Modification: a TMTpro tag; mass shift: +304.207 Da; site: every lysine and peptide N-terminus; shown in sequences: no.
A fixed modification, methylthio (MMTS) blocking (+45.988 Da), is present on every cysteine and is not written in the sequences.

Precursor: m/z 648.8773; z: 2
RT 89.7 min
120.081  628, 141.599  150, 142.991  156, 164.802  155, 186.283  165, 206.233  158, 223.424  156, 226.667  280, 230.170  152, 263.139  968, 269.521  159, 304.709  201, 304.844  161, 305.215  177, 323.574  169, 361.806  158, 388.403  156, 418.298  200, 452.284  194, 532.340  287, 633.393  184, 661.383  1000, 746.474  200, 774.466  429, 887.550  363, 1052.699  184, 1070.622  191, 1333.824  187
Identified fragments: 263.139 y2 +PF; 418.298 b1 +L; 532.340 b2 +N; 661.383 b3 +E; 774.466 b4 +I; 887.550 b5 +L; 633.393 a3; 746.474 a4; 120.081 imm. F; 305.215 tag ion
Candidate sequences: {"LNEILFPF": "near certain, 99%"}
PTMs: only the fixed ones
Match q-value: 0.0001
Protein match: 1-phosphatidylinositol 4,5-bisphosphate phosphodiesterase beta-4 (PLCB4, Q15147)
Measured neutral mass: 1295.740 Da
Specificity: one end was not made by the enzyme

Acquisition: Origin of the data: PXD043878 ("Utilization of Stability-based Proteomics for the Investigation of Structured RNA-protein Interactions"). The sample is from Homo sapiens. Conditions of this sample: strain: LNCaP; material: nuclear lysate. Protein digestion was performed with trypsin. Measured on Orbitrap Exploris 480 (HCD).